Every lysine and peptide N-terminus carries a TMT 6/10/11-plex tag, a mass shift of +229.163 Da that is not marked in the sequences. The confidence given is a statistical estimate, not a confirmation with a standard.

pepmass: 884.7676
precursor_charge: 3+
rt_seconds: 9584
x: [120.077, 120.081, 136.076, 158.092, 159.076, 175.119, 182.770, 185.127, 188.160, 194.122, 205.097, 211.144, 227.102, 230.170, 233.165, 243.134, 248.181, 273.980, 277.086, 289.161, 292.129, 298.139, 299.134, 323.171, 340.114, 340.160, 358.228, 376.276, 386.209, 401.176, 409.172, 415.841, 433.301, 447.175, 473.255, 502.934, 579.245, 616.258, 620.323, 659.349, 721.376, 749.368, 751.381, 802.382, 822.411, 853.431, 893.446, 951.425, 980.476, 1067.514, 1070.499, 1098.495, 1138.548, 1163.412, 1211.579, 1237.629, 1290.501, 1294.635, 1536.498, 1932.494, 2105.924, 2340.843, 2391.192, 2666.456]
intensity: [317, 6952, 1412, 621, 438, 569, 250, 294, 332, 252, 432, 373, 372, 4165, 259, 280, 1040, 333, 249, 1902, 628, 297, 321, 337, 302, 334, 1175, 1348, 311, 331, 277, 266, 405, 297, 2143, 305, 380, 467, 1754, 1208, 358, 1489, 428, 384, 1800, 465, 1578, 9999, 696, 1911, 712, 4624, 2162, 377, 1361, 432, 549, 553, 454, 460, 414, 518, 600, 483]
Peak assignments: 175.119 y1; 289.161 y3; 659.349 y6; 822.411 y7; 893.446 y8; 980.476 y9; 1067.514 y10; 1138.548 y11; 1294.635 y13; 358.228 b1; 473.255 b2; 620.323 b3; 749.368 b4; 951.425 b6; 1098.495 b7; 1211.579 b8; 158.092 y1-NH3; 401.176 y4-NH3; 721.376 a4; 1070.499 a7; 159.076 internal-AS; 205.097 internal-FG; 243.134 internal-IE; 292.129 internal-YQ; 409.172 internal-SSAY; 120.081 imm. F; 136.076 imm. Y; 230.170 cleaved tag
Matches:
1. QDFESDFIFGVASSAYQIEGGR (prob. 99%)
Mods: only the fixed ones
Chemical formula: C116[13C]4H175N28[15N]O39
Calculated mass: 2651.2707 Da
Error: +3.9 ppm
Intensity explained: 77%
Cleavages seen: 16 of 21

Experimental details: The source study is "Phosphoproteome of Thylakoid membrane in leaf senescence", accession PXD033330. The material is from Arabidopsis thaliana. Sample details: material: leaf thylakoid membrane; extract: phosphopeptides (Fe3+-NTA IMAC enrichment); fraction: 03. Proteolysis was carried out with trypsin. Tandem mass spectra were obtained on Q Exactive.